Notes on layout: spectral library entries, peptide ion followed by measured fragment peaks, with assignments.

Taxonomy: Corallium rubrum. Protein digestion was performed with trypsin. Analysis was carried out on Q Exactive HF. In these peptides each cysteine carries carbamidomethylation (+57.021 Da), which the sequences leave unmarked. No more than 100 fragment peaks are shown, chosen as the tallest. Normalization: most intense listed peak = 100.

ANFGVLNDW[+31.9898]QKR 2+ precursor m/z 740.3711
116.07 : 3
120.08 : 53 <immonium F>
129.07 : 2
129.10 : 10
130.09 : 2
136.08 : 3
141.07 : 19
158.09 : 8 <a2>
169.06 : 23 <b2-NH3>
175.12 : 44 <y1>
177.10 : 3 <int FG-CO>
185.16 : 3
186.09 : 100 <b2>
198.09 : 2
205.10 : 18 <int FG>
228.13 : 2 <int LN>
230.08 : 3 <int ND>
234.12 : 12 <int NF-CO>
239.15 : 3
240.14 : 10
257.09 : 3
257.16 : 7 <int QK>
258.14 : 3
259.15 : 3
262.12 : 11 <int NF>
276.14 : 3
276.17 : 3
288.14 : 5
300.13 : 3
303.22 : 12 <y2>
304.09 : 7
316.13 : 3 <b3-NH3>
319.14 : 14 <int NFG>
333.16 : 10 <b3>
343.16 : 4 <int LND>
345.16 : 13
347.14 : 20 <int W[+31.9898]Q>
373.15 : 38 <b4-NH3>
390.18 : 26 <b4>
397.22 : 3
401.18 : 3
414.25 : 5 <y3-NH3>
418.21 : 2 <int NFGV>
427.20 : 3
431.27 : 34 <y3>
444.23 : 9
461.25 : 8 <a5>
469.25 : 3
472.22 : 11 <b5-NH3>
489.25 : 11 <b5>
557.31 : 3
631.33 : 8 <y4-H2O>
649.34 : 37 <y4>
746.36 : 3 <y5-H2O>
764.38 : 19 <y5>
765.37 : 2
860.39 : 4 <y6-H2O>
861.38 : 9 <y6-NH3>
878.41 : 48 <y6>
973.48 : 11 <y7-H2O>
974.48 : 15 <y7-NH3>
991.50 : 80 <y7>
1001.49 : 3
1090.57 : 15 <y8>
1130.56 : 7 <y9-NH3>
1147.59 : 44 <y9>
1148.58 : 20
1205.57 : 3
1294.64 : 12 <y10>
Assignment confidence: 0.90